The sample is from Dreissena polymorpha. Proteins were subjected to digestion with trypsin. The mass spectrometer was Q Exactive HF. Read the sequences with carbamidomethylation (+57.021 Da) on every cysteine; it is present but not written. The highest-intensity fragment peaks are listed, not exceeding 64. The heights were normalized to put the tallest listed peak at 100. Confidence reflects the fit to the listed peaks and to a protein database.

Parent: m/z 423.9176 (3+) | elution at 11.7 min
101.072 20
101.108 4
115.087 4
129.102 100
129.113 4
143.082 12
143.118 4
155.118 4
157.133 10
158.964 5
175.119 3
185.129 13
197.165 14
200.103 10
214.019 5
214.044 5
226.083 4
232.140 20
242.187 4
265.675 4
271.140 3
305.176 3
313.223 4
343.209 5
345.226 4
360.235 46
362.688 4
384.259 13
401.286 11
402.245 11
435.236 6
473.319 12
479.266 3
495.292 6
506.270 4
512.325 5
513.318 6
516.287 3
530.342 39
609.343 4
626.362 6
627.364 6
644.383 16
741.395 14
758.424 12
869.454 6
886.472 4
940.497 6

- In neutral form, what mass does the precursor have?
  Applying (m/z − 1.00728) × 3 yields 1268.731 Da.

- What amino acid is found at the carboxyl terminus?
  Lysine, K.

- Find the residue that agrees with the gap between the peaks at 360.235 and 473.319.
  Here the gap is 113.084, a match for leucine or isoleucine (L/I) with its residue mass of 113.084.

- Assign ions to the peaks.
  129.10	y1-H2O
360.24	y3
530.34	y5
101.07	imm. Q
644.38	y6
741.40	y7-NH3
185.13	LA internal
384.26	b4
758.42	y7
473.32	y4
143.08	AA internal
200.10	AQ internal
157.13	LA-CO internal
513.32	y5-NH3
627.36	y6-NH3
435.24	y8-NH3^2
495.29	b5-NH3
940.50	y9-NH3
626.36	b6
869.45	y8-NH3
343.21	y3-NH3
512.33	b5
129.11	imm. R
101.11	a1
115.09	AA-CO internal
265.68	y5^2
886.47	y8
609.34	b6-NH3
506.27	y10-NH3^2
242.19	b2
313.22	b3
271.14	AAQ internal
479.27	y9^2
305.18	b6-NH3^2

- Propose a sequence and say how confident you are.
  KLAAQNNGIGRK
How sure: 99%

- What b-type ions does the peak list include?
  b2, b3, b4, b5 and b6.